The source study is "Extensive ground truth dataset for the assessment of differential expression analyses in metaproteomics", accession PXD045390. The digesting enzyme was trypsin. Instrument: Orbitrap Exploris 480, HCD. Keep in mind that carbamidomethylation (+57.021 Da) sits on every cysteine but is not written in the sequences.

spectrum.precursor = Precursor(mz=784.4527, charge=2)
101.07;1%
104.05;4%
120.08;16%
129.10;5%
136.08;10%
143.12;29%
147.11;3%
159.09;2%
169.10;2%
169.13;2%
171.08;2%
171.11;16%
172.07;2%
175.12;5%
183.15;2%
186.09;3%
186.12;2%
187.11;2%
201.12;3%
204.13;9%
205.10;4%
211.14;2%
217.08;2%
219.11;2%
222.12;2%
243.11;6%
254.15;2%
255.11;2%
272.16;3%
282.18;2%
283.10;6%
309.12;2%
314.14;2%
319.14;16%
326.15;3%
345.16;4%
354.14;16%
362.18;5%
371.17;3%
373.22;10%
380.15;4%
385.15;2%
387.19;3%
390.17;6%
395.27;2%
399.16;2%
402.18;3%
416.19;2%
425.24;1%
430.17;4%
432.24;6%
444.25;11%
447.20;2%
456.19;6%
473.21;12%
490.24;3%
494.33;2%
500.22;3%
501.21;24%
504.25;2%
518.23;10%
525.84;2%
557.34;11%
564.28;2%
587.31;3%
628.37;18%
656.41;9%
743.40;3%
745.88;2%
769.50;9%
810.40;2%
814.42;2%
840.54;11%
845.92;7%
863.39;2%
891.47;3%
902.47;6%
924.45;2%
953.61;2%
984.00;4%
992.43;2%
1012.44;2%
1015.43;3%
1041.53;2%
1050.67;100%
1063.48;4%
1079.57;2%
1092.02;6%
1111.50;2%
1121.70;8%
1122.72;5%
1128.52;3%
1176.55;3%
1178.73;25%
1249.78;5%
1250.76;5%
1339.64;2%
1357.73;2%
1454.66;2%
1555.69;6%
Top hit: FGNAGAPLALVIAPTR
Match confidence: toss-up
Other contenders: FGNAGAPLAIVIAPTR - toss-up
These differ only by I and L, which have the same mass.
Neutral mass: 1566.891 Da
Assignments (best match):
ion	m/z
y10	1050.67
y12	1178.73
b6-NH3	501.21
immonium F	120.08
b3	319.14
y4	444.25
y8	840.54
y5	557.34
b6	518.23
y3	373.22
y6	656.41
y7	769.50
y11	1121.70
b4	390.17
int(GNA)	243.11
a4	362.18
y13	1249.78
y1	175.12
b5-NH3	430.17
b2	205.10
int(NA)	186.09
a6	490.24
b6-H2O	500.22
int(APL)	282.18
y9	953.61
int(PLAL)	395.27
int(NAGA)	314.14
int(PLALV)	494.33
int(AP)	169.10
int(PL-CO)	183.15
y10++	525.84
int(PL)	211.14
int(GN)	172.07
b5	447.20